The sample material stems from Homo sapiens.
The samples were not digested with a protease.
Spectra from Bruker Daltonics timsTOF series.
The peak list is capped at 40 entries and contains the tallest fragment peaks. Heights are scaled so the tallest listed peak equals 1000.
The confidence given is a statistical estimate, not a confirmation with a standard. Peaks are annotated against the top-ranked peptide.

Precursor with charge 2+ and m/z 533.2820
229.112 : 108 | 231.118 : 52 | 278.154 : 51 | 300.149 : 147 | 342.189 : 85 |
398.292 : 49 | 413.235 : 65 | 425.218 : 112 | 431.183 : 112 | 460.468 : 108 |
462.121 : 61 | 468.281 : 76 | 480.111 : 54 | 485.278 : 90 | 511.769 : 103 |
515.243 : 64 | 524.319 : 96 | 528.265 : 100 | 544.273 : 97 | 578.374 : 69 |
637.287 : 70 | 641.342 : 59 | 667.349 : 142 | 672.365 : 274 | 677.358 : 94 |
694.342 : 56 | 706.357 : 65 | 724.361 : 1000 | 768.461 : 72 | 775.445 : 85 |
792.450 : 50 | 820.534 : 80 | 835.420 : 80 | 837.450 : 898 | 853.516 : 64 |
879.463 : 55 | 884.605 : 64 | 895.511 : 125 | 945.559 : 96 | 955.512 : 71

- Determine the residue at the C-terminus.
  F (phenylalanine).

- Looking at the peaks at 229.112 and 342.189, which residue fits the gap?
  That is a gap of 113.077, so it matches leucine or isoleucine (L/I) (residue mass 113.084).

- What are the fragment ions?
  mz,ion
724.361,y6
837.450,y7
300.149,internal LGE
667.349,y5
425.218,y3
229.112,b2
528.265,b5
342.189,b3
706.357,y6-H2O
413.235,internal LLGE
641.342,b6

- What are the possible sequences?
  DLLGELMKF - secure